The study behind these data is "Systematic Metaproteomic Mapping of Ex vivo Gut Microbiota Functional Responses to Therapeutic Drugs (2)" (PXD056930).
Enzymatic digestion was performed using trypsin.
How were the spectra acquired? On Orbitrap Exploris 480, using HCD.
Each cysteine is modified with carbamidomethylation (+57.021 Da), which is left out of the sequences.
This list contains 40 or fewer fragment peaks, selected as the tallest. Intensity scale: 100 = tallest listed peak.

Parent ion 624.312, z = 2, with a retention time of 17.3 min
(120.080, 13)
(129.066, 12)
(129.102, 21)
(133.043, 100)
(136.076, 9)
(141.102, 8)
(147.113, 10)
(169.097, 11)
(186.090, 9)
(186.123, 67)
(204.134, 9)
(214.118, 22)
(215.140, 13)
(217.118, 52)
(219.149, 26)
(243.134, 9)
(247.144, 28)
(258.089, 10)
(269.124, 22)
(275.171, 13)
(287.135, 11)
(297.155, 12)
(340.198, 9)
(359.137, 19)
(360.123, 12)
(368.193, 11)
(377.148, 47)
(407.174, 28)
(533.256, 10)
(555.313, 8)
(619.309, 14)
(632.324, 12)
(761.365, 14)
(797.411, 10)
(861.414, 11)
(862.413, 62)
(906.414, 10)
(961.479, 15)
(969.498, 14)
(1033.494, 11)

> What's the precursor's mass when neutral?
It comes to 1246.609 Da, via (m/z − 1.00728) × 2.

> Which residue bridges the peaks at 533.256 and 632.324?
Observed 99.068, residue mass 99.068, matched to valine (V).

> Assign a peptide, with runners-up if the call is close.
AGGTVTEVEEAGK
Est. probability: 0.99
Alternatives: n/a

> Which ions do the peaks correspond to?
129.066 is b_2, 129.102 is y_1-H2O, 147.113 is y_1, 186.123 is y_2-H2O, 204.134 is y_2, 269.124 is b_4-H2O, 275.171 is y_3, 287.135 is b_4, 368.193 is b_5-H2O, 533.256 is y_5, 632.324 is y_6, 761.365 is y_7, 862.413 is y_8, 961.479 is y_9